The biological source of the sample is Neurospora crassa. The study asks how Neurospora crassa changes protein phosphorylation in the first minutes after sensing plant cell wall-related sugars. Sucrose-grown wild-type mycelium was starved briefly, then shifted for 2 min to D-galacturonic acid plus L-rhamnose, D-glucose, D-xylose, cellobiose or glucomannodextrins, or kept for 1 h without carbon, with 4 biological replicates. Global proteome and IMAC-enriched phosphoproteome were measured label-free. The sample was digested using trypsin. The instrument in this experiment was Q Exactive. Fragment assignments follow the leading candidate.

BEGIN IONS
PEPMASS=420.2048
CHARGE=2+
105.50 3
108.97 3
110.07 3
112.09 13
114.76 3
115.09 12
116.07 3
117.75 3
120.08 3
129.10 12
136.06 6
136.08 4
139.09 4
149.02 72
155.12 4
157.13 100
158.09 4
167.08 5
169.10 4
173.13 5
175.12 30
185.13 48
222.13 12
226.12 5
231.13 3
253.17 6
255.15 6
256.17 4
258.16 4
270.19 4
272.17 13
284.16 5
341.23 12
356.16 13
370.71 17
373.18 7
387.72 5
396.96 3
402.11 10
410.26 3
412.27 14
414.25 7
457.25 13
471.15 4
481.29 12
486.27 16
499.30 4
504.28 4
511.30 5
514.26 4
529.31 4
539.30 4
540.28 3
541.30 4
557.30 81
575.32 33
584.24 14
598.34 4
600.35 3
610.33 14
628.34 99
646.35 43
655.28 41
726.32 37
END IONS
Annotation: 471.15: y3 +RS[Phospho]E, 584.24: y4 +L, 655.28: y5 +A, 726.32: y6 +A, 185.13: b2 +IA, 256.17: b3 +A, 373.18: y3-H3PO4, 486.27: y4-H3PO4, 557.30: y5-H3PO4, 628.34: y6-H3PO4, 157.13: a2, 270.19: int. LR, 341.23: int. ALR, 412.27: int. AALR, 112.09: immonium R-NH3
Suggested sequence: IAALRS[Phospho]E
Reliability: 98%
PTMs: phosphorylation on S6 | Elemental formula: C32H59N10O14P | Monoisotopic mass: 838.3950 Da | Error: +0.1 ppm | Share of listed intensity explained: 52% | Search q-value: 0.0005 | Source protein: Large ribosomal subunit protein uL18 (rpl-5, O59953) | Position in protein: 295-301 | Precursor neutral mass: 838.395 Da | Residues whose order the peaks leave open: R5-E7